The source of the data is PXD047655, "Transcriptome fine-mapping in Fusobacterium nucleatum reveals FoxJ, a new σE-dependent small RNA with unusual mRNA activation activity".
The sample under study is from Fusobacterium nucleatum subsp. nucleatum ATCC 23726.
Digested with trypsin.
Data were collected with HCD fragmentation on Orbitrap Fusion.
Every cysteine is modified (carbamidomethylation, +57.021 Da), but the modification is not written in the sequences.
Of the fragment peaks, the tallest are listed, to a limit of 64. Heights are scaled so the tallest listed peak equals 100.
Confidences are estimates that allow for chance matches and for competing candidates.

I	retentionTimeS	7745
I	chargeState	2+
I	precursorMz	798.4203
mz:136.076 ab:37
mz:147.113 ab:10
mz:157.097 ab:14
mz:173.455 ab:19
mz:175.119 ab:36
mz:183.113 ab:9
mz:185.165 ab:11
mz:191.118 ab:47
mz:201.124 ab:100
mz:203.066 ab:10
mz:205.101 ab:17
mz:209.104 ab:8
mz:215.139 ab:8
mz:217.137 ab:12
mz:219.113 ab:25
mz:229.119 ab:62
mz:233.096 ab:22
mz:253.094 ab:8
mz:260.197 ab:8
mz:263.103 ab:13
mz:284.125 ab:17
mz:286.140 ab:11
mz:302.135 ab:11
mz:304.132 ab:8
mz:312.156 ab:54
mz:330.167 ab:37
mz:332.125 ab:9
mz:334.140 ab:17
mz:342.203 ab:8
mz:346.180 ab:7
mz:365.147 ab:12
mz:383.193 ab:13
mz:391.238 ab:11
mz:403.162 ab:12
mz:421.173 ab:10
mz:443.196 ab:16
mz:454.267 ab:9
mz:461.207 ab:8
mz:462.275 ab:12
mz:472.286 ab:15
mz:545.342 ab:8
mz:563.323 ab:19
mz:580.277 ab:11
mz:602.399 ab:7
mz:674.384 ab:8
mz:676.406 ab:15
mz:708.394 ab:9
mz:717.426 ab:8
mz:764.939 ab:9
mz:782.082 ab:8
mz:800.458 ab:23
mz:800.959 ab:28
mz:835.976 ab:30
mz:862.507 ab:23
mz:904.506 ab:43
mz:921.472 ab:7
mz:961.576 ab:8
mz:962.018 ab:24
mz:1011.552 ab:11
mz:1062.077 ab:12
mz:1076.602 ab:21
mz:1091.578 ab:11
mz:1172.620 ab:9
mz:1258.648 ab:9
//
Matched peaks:
147.11  y1
260.20  y2
391.24  y3
462.28  y4
563.32  y5
676.41  y6
862.51  y8
961.58  y9
1076.60  y10
219.11  b2
334.14  b3
421.17  b4
472.29  y9-H2O++
403.16  b4-H2O
191.12  a2
284.13  internal DSV-H2O
302.14  internal DSV
304.13  internal TAM
Possible sequences:
* AFDSVDVSVITAMLK: 99%
Chemical formula: C71H118N16O23S
Precursor mass error: -1.0 ppm
Matched intensity: 25%
Bond coverage: 12 of 14